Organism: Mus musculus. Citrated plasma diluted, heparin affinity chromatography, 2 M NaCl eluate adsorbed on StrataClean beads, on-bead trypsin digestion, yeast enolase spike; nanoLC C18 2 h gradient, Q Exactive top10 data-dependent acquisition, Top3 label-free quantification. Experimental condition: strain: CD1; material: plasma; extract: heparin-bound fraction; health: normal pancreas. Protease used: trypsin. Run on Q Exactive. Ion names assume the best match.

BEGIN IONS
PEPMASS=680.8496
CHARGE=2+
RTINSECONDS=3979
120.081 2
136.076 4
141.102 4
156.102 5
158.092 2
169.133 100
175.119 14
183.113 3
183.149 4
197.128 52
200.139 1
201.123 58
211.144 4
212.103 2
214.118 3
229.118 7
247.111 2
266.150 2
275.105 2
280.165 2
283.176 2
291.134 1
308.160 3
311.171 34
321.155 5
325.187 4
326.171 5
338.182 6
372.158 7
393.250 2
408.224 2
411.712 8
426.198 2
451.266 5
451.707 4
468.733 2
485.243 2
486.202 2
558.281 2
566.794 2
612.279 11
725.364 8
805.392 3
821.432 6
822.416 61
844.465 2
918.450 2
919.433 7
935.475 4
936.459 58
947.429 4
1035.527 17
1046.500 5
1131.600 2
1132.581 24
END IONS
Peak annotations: none made
Proposed peptide: not identified